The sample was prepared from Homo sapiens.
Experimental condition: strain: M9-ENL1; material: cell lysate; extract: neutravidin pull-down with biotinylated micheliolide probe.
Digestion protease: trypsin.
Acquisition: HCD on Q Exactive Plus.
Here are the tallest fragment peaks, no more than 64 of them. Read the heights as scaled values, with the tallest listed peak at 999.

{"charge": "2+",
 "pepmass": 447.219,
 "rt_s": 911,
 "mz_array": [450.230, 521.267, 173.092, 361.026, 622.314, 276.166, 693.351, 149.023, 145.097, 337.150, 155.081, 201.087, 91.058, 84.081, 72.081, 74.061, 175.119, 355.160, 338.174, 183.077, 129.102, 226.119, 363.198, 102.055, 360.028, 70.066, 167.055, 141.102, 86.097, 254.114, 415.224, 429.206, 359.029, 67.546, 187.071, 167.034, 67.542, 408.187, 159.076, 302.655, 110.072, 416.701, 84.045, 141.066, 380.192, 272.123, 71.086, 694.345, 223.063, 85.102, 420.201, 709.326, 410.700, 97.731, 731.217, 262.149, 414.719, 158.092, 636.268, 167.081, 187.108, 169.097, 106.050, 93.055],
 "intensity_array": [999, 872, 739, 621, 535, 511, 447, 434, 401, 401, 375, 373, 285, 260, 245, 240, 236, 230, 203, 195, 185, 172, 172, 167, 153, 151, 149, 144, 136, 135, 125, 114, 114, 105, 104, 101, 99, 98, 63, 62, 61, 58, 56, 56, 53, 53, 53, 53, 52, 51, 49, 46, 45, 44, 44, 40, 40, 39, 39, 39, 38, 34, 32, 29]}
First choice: EAATASTSR
Chance of being right: 99%
Share of listed intensity explained: 48% | Bonds covered: 7 of 8 | Protein's organism: Homo sapiens | Measured neutral mass: 892.423 Da
Ions assigned: 74.061 is T immonium | 84.045 is E-H2O immonium | 102.055 is a1 | 141.066 is internal AS-H2O | 158.092 is y1-NH3 | 159.076 is internal AS | 173.092 is a2 | 175.119 is y1 | 183.077 is b2-H2O | 201.087 is b2 | 254.114 is b3-H2O | 262.149 is y2 | 272.123 is b3 | 302.655 is y6-H2O++ | 338.174 is y7-H2O++ | 355.160 is b4-H2O | 363.198 is y3 | 450.230 is y4 | 521.267 is y5 | 622.314 is y6 | 693.351 is y7